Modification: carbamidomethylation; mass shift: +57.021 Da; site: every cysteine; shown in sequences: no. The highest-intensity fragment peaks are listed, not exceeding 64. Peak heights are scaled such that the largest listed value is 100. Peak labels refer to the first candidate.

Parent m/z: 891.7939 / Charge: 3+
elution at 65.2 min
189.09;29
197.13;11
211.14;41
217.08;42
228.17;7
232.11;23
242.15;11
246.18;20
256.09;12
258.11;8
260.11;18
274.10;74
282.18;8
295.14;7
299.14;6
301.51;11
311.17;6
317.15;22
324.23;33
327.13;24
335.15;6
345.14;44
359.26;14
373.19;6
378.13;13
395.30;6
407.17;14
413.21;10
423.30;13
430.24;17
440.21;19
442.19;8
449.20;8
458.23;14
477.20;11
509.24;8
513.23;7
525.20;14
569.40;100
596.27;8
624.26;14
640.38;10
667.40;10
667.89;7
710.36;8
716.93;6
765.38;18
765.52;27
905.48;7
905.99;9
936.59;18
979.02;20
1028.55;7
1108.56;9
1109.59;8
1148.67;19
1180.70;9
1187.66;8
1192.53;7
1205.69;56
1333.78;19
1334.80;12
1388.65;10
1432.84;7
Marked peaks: 246.18 = y2+ +VK, 359.26 = y3+ +I, 569.40 = y5+ +PL, 765.52 = y7+ +PV, 936.59 = y9+ +GN, 1148.67 = y11+ +PD, 1205.69 = y12+ +G, 1333.78 = y13+ +K, 667.40 = y13++, 1432.84 = y14+ +V, 716.93 = y14++, 905.48 = y17++ +FDD, 979.02 = y18++ +F, 1028.55 = y19++ +V, 1108.56 = y20++ +C, 217.08 = b2+ +SE, 274.10 = b3+ +G, 345.14 = b4+ +A, 458.23 = b5+ +L, 228.17 = y2-H2O+, 1187.66 = y12-H2O+, 256.09 = b3-H2O+, 327.13 = b4-H2O+, 440.21 = b5-H2O+, 189.09 = a2+, 317.15 = a4+, 197.13 = internal-PV, 211.14 = internal-PL, 232.11 = internal-CV-CO, 242.15 = internal-GAL, 258.11 = internal-EGA, 260.11 = internal-CV, 295.14 = internal-FF, 311.17 = internal-NPV, 324.23 = internal-PLI, 373.19 = internal-LCV, 378.13 = internal-FDD, 407.17 = internal-CVF, 423.30 = internal-VPLI, 477.20 = internal-FDDV, 509.24 = internal-VFFD, 525.20 = internal-FFDD, 905.99 = y17++ isotope
ID: SEGALCVFFDDVKGPDGNPVPLIVK (confidence 0.99)
Molecular formula: C121H189N29O37S | Calculated mass: 2672.3520 Da | Precursor mass error: +2.9 ppm | Explained intensity: 82% | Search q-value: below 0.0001 | Source protein: Arginine--tRNA ligase (argS, A0ABY6ID67) | Location: 305-329 | Taxon: Streptomyces peucetius | Order not shown by the fragments: S1-E2, F9-D11, P15-D16, G17-N18, P19-V20, P21-L22, V24-K25

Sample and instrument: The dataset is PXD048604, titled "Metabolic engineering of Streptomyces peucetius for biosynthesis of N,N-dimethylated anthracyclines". The analysed material came from Streptomyces peucetius subsp. caesius. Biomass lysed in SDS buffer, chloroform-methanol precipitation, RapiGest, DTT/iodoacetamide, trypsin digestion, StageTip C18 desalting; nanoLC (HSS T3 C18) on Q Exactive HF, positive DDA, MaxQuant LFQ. Protease for the digest: trypsin. Which instrument and fragmentation? Q Exactive HF and HCD.